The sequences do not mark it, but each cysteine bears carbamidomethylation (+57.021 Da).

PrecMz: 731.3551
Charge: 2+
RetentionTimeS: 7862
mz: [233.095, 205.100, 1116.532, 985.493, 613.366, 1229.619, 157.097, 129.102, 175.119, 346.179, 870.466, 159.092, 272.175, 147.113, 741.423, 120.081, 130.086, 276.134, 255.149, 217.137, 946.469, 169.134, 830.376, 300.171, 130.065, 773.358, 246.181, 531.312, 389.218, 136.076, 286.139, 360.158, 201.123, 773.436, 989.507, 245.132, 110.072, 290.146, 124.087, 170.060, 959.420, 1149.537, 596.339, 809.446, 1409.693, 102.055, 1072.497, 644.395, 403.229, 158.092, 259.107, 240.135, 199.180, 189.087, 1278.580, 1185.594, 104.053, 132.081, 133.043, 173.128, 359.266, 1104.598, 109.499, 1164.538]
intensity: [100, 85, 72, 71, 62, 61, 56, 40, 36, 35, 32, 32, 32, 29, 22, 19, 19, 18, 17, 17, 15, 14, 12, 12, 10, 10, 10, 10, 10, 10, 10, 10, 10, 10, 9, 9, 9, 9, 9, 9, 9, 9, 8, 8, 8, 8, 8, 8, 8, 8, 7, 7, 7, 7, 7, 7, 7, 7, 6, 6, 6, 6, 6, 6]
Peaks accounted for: 175.12: y1+ +R, 290.15: y2+ +D, 403.23: y3+ +L, 613.37: y5+ +PL, 741.42: y6+ +Q, 870.47: y7+ +E, 985.49: y8+ +D, 1116.53: y9+ +M, 1229.62: y10+ +L, 233.10: b2+ +TM, 346.18: b3+ +L, 158.09: y1-NH3+, 596.34: y5-NH3+, 205.10: a2+, 217.14: ML-CO internal, 245.13: ML internal, 360.16: LMD internal, 102.06: Imm-E, 104.05: Imm-M
Top hit: TMLMDEQPLLDR (0.99)
Modified residues: none
Formula: C61H104N16O21S2
Theoretical neutral mass: 1460.7003 Da
Precursor mass error: -3.2 ppm
Share of listed intensity explained: 53%
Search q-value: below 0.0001
Protein: Diacylglycerol kinase theta (DGKQ, P52824)
Location: 459-470
Organism: Homo sapiens
Residues whose order the peaks leave open: T1-M2, P8-L9

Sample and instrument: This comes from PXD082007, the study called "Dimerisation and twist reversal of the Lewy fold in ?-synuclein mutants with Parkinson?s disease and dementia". organism=Homo sapiens. Sample conditions: material: brain; extract: sarkosyl-insoluble fraction; clinical group: Parkinson's disease; method: label-free LC-MS/MS, Q Exactive Plus. Proteins were proteolysed with trypsin. The fragmentation method was HCD.